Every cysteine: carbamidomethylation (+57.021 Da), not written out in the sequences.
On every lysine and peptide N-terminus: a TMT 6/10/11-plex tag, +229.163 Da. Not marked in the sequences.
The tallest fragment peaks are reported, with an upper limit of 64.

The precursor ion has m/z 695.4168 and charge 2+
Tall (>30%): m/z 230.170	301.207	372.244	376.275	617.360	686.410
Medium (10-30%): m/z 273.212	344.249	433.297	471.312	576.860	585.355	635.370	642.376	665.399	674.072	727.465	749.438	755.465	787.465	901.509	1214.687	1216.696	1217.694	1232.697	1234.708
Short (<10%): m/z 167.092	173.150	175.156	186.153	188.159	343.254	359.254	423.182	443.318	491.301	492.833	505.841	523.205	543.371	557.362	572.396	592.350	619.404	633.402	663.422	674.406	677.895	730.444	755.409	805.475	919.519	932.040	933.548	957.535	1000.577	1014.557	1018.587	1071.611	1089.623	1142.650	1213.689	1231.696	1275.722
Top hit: AAVNGLW(+15.99)GK - highly likely, 90%
Modified residues: oxidation on W7 | Calculated monoisotopic mass: 1388.8182 Da | Error: +0.6 ppm | Bond coverage: 8 of 8 | Precursor neutral mass: 1388.819 Da | Stretches of unproven order: none
Labelled peaks: whole tag 230.17, a1 273.21, b1 301.21, a2 344.25, b2 372.24, y1 376.28, y2 433.30, a3 443.32, b3 471.31, a4 557.36, b4 585.36, y3-H2O 617.36, y3 635.37, b5 642.38, p-H2O 2+ 686.41, a6 727.47, y4-H2O 730.44, b6 755.47, y5 805.48, y6 919.52, b7 957.54, b8 1014.56, y7 1018.59, y8 1089.62

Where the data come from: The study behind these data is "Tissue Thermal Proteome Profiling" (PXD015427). The sample analysed here came from Rattus norvegicus. The protease here was trypsin. Setup: Q Exactive, HCD.